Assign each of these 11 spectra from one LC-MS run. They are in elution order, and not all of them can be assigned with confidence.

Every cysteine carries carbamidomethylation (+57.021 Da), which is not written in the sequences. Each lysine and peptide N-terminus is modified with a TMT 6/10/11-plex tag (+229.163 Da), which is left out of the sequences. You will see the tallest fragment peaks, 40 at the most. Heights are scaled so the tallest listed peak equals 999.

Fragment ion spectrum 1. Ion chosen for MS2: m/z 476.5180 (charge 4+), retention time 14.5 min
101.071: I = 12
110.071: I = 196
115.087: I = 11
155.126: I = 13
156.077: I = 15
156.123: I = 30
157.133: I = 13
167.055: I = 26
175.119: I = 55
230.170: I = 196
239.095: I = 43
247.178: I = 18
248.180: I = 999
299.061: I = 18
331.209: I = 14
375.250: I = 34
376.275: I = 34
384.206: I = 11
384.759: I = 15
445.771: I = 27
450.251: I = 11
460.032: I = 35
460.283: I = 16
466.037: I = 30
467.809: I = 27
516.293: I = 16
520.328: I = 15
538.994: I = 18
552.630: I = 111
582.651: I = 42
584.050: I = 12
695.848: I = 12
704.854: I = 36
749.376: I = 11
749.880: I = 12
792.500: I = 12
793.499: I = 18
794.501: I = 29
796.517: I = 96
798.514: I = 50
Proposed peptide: unassigned

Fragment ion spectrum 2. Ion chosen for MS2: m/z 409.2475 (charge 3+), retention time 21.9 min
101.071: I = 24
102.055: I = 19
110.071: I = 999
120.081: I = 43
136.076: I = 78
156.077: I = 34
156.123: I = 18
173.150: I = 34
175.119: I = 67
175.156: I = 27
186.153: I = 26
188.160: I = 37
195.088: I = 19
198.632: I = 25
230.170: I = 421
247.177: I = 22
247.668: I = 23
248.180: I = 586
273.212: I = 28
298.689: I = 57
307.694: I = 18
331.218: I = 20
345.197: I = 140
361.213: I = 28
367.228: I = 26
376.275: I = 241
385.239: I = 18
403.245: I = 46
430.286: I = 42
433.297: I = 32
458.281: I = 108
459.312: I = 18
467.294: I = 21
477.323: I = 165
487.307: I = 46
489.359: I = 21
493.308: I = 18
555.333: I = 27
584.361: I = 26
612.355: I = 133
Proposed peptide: DLPGHTK
How sure: 0.90
Other candidates: n/a
Precursor error: -2.1 ppm; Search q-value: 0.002; Protein match: CWC15 spliceosome associated protein homolog (CWC15, A0A669DUK0); Organism: Oreochromis niloticus
Interpreted peaks: 110.071 [H immonium]; 195.088 [int(GH)]; 230.170 [cleaved tag]; 298.689 [y3-H2O++]; 307.694 [y3++]; 345.197 [b1]; 376.275 [y1]; 403.245 [precursor-H2O+++]; 430.286 [a2]; 458.281 [b2]; 459.312 [y2-H2O]; 477.323 [y2]; 555.333 [b3]; 584.361 [a4]; 612.355 [b4]

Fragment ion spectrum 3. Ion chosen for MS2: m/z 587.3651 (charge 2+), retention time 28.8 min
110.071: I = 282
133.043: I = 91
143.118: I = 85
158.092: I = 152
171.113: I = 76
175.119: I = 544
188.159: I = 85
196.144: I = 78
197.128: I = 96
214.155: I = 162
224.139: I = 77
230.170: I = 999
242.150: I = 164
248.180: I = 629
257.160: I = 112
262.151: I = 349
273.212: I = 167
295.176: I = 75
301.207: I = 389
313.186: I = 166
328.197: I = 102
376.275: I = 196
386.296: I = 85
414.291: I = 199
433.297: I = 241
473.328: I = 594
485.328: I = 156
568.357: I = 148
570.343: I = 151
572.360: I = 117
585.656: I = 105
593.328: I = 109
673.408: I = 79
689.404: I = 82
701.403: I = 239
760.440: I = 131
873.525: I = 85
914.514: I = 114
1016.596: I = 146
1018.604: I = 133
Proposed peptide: AIASEPK
How sure: 0.90
Other candidates: n/a
Precursor error: -1.2 ppm; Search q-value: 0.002; Protein match: Integrin alpha-L (LOC100708437, I3J5F1); Organism: Oreochromis niloticus
Interpreted peaks: 230.170 [cleaved tag]; 273.212 [a1]; 301.207 [b1]; 376.275 [y1]; 386.296 [a2]; 414.291 [b2]; 473.328 [y2]; 485.328 [b3]; 572.360 [b4]; 673.408 [a5]; 689.404 [y4]; 701.403 [b5]; 760.440 [y5]; 873.525 [y6]

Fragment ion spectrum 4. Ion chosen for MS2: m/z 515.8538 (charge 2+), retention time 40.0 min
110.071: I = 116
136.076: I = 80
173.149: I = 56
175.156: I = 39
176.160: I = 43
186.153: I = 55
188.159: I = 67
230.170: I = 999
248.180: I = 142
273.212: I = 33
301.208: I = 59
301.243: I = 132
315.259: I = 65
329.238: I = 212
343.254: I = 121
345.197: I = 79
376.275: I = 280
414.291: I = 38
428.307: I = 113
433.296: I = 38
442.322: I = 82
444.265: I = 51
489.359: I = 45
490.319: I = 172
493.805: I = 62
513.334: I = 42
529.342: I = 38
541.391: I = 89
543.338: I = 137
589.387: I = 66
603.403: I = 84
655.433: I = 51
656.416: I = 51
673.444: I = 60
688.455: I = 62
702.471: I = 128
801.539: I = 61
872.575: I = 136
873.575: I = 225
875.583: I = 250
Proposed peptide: unidentified

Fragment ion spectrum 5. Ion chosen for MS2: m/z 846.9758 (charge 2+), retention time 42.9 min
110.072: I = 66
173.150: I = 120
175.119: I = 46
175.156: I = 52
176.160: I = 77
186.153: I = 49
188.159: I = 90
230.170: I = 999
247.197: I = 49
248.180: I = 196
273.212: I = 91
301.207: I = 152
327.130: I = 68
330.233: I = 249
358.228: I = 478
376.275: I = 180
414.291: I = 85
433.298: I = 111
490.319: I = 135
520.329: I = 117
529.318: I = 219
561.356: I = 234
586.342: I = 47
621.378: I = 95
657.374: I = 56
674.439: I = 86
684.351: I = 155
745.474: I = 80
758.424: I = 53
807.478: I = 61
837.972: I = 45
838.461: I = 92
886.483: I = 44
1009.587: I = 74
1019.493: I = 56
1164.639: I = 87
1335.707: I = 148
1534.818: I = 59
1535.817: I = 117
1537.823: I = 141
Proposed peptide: ALDGATQSVTSGK
How sure: 0.99
Other candidates: n/a
Precursor error: -5.3 ppm; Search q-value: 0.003; Protein match: Kinectin 1 (KTN1, A0A669EL18); Organism: Oreochromis niloticus
Interpreted peaks: 230.170 [cleaved tag]; 273.212 [a1]; 301.207 [b1]; 376.275 [y1]; 414.291 [b2]; 433.298 [y2]; 520.329 [y3]; 529.318 [b3]; 586.342 [b4]; 621.378 [y4]; 657.374 [b5]; 758.424 [b6]; 807.478 [y6]; 837.972 [precursor-H2O++]; 838.461 [precursor-NH3++]; 886.483 [b7]; 1164.639 [y10]

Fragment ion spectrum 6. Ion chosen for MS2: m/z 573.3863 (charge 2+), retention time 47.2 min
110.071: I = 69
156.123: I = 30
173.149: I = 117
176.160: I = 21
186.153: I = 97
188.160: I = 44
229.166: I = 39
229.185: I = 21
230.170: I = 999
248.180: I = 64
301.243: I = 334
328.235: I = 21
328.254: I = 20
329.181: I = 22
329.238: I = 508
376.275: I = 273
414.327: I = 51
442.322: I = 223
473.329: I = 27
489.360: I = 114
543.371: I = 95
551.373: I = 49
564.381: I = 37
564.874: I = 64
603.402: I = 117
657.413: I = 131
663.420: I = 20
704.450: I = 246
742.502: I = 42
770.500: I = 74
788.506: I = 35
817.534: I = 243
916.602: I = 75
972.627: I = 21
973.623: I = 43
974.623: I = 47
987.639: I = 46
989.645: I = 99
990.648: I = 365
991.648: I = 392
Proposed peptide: no confident match

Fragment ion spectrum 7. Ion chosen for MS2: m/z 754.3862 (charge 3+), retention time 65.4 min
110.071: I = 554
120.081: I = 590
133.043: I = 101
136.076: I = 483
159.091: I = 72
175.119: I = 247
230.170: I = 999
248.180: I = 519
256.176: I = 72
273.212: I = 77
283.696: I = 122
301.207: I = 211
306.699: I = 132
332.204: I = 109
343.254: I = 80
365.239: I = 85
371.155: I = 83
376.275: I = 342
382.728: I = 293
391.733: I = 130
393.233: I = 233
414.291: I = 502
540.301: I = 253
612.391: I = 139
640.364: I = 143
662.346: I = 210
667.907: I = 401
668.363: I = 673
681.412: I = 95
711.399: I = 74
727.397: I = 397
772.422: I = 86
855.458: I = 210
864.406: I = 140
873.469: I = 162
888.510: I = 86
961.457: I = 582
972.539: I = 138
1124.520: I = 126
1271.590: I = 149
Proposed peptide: unassigned

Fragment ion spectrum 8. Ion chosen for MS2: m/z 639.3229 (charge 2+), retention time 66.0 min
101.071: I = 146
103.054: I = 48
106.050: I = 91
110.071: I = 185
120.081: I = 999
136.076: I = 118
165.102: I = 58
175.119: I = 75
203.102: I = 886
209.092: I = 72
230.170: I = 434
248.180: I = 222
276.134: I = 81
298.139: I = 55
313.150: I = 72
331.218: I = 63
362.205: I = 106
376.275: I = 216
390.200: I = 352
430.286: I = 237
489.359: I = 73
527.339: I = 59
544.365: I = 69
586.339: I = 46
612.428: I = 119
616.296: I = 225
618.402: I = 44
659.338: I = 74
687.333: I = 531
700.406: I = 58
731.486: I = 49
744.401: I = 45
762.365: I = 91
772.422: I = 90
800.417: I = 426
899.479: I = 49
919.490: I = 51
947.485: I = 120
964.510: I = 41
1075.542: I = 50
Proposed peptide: no peptide assigned

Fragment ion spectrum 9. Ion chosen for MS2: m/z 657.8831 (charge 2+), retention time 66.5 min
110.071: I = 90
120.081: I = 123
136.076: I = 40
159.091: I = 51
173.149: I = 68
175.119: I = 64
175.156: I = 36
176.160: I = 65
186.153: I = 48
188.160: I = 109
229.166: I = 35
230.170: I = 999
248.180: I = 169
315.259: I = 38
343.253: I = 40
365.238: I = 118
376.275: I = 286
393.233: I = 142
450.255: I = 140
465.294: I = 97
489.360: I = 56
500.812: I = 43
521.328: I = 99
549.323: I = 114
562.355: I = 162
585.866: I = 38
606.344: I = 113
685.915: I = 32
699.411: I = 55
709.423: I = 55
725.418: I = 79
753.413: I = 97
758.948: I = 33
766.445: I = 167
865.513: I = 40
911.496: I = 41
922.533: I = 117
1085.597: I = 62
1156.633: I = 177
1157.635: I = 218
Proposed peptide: YGVGFWK
How sure: 0.90
Other candidates: n/a
Precursor error: -1.6 ppm
Interpreted peaks: 120.081 [F immonium]; 136.076 [Y immonium]; 159.091 [W immonium]; 230.170 [cleaved tag]; 365.238 [a1]; 376.275 [y1]; 393.233 [b1]; 450.255 [b2]; 521.328 [a3]; 549.323 [b3]; 562.355 [y2]; 606.344 [b4]; 709.423 [y3]; 725.418 [a5]; 753.413 [b5]; 766.445 [y4]; 865.513 [y5]; 922.533 [y6]

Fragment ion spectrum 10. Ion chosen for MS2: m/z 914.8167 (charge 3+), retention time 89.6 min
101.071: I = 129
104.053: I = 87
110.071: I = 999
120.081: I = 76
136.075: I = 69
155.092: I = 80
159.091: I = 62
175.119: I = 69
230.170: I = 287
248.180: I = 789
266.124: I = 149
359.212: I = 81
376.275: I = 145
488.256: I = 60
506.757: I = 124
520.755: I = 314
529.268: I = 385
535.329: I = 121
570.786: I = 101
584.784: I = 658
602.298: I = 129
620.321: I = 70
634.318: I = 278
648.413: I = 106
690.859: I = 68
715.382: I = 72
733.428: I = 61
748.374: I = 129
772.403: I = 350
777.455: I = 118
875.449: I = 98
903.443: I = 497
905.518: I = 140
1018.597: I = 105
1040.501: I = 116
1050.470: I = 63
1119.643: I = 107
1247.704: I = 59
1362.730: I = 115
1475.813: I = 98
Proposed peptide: unidentified

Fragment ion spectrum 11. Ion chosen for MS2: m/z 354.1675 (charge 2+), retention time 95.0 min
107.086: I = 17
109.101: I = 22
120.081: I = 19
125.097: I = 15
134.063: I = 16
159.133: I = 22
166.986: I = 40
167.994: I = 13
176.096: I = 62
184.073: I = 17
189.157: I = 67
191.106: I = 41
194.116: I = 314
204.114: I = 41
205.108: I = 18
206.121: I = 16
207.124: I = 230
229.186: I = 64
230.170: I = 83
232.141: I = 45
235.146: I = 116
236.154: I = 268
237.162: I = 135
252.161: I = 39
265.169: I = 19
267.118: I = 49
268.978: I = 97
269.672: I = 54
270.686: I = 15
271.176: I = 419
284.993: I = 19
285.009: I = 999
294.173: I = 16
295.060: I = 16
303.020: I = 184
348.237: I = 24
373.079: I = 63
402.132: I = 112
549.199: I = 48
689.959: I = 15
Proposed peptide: no reliable match

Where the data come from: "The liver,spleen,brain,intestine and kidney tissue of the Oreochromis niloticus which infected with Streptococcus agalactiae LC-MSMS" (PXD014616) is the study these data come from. Origin (species): Oreochromis niloticus niloticus. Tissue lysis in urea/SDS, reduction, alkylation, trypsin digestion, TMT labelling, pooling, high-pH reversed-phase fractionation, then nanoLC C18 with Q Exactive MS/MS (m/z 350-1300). Conditions of this sample: fraction: 10. The sample was digested using trypsin. Measured on Q Exactive (HCD).